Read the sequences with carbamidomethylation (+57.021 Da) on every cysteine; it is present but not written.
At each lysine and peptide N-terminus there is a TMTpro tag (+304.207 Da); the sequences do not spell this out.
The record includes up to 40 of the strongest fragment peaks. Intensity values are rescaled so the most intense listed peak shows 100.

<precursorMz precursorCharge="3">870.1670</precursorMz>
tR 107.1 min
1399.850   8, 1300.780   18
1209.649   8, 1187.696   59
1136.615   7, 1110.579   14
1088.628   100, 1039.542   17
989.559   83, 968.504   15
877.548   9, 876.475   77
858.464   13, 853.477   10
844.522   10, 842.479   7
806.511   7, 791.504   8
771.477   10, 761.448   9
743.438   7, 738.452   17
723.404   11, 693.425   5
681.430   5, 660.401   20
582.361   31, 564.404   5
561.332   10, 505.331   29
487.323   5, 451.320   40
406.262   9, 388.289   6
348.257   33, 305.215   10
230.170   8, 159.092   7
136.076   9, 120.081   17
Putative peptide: GAQVTDIVVLVVAADDGVMK 0.99
PTMs: only the fixed ones | Chemical formula: C103[13C]14H200N24[15N]4O35S | Error: -0.4 ppm | Bond coverage: 17 of 19 | Protein match: Translation initiation factor IF-2, mitochondrial (Mtif2, A0ABZ3NN93) | Species: Rattus norvegicus | Neutral mass: 2607.479 Da | Residues the ladder does not order: G1-Q3
Peak identities: 305.215 (intact tag), 451.320 (y1), 561.332 (b3), 582.361 (y2), 660.401 (b4), 681.430 (y3), 738.452 (y4), 743.438 (b5-H2O), 761.448 (b5), 853.477 (y5), 858.464 (b6-H2O), 876.475 (b6), 968.504 (y6), 989.559 (b7), 1039.542 (y7), 1088.628 (b8), 1110.579 (y8), 1187.696 (b9), 1209.649 (y9), 1300.780 (b10), 1399.850 (b11)

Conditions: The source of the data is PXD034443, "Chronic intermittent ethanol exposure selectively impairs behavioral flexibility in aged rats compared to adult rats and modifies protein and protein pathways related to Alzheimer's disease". Sample organism: Rattus norvegicus. Experimental condition: material: hippocampus; time: young adult (8 weeks old at start); tmt mix: ethanol gavage and water gavage rats; fraction: 6. Protein cleavage by trypsin. Instrument: Q Exactive HF.